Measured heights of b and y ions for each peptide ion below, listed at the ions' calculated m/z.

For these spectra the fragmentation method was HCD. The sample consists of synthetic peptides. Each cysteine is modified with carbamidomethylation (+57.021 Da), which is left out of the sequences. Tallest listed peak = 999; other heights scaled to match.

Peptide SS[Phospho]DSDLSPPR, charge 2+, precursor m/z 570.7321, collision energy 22
pk 175.119 40 [y1] | pk 255.038 40 [b2] | pk 272.172 70 [y2] | pk 369.224 999 [y3]
pk 370.065 20 [b3] | pk 456.257 689 [y4] | pk 457.097 30 [b4] | pk 569.341 260 [y5]
pk 572.124 70 [b5] | pk 684.367 140 [y6] | pk 685.208 30 [b6] | pk 771.400 130 [y7]
pk 772.240 70 [b7] | pk 886.427 90 [y8]

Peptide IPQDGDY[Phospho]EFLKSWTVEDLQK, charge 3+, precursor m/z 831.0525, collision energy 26
pk 147.113 666 [y1] | pk 211.144 400 [b2] | pk 388.255 333 [y3] | pk 454.230 266 [b4]
pk 617.327 266 [y10++] | pk 673.869 266 [y11++] | pk 731.393 400 [y6] | pk 832.441 666 [y7]
pk 933.440 200 [y14++] | pk 1018.520 466 [y8] | pk 1019.464 599 [y16++] | pk 1052.451 466 [b17++]
pk 1076.977 866 [y17++] | pk 1105.552 999 [y9] | pk 1141.007 400 [y18++] | pk 1145.419 466 [b9]
pk 1189.533 466 [y19++] | pk 1258.503 333 [b10]

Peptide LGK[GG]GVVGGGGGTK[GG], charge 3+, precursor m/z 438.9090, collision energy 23
pk 171.113 20 [b2] | pk 210.116 20 [y3++] | pk 238.627 40 [y4++] | pk 261.156 320 [y1]
pk 267.138 170 [y5++] | pk 285.174 90 [b5++] | pk 295.648 270 [y6++] | pk 324.159 390 [y7++]
pk 334.708 220 [b6++] | pk 362.203 180 [y2] | pk 363.219 80 [b7++] | pk 373.693 260 [y8++]
pk 391.730 50 [b8++] | pk 413.251 70 [b3] | pk 419.225 200 [y3] | pk 420.240 230 [b9++]
pk 448.751 20 [b10++] | pk 470.272 30 [b4] | pk 476.246 220 [y4] | pk 527.786 30 [b12++]
pk 533.268 440 [y5] | pk 569.341 869 [b5] | pk 572.807 90 [y11++] | pk 590.289 400 [y6]
pk 647.311 999 [y7] | pk 668.409 460 [b6] | pk 725.430 130 [b7] | pk 746.379 100 [y8]
pk 782.452 70 [b8] | pk 839.473 30 [b9] | pk 896.495 10 [b10] | pk 902.469 10 [y10]
pk 953.516 10 [b11]

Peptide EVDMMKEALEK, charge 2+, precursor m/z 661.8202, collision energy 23
pk 147.113 420 [y1] | pk 229.118 180 [b2] | pk 276.155 200 [y2] | pk 344.145 260 [b3]
pk 460.277 170 [y4] | pk 475.186 130 [b4] | pk 490.251 190 [y8++] | pk 547.765 999 [y9++]
pk 589.319 220 [y5] | pk 597.299 410 [y10++] | pk 606.226 50 [b5] | pk 717.414 370 [y6]
pk 848.455 440 [y7] | pk 934.401 50 [b8] | pk 979.495 240 [y8] | pk 1047.485 150 [b9]
pk 1094.522 659 [y9] | pk 1176.527 210 [b10]

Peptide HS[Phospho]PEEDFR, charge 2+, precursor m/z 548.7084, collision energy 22
pk 175.119 30 [y1] | pk 305.065 500 [b2] | pk 322.187 999 [y2] | pk 437.214 30 [y3]
pk 480.179 10 [y7++] | pk 531.160 30 [b4] | pk 566.257 20 [y4] | pk 660.203 40 [b5]
pk 775.229 789 [b6] | pk 792.352 529 [y6] | pk 922.298 20 [b7] | pk 959.351 110 [y7]

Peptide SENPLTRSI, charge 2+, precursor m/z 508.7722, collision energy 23
pk 132.102 20 [y1] | pk 217.082 490 [b2] | pk 219.134 50 [y2] | pk 331.125 280 [b3]
pk 343.713 190 [y6++] | pk 375.235 70 [y3] | pk 399.709 20 [b7++] | pk 400.735 639 [y7++]
pk 428.178 30 [b4] | pk 443.225 50 [b8++] | pk 465.256 20 [y8++] | pk 476.283 150 [y4]
pk 541.262 20 [b5] | pk 589.367 80 [y5] | pk 642.309 20 [b6] | pk 686.420 999 [y6]
pk 798.410 60 [b7] | pk 800.462 430 [y7] | pk 885.442 30 [b8]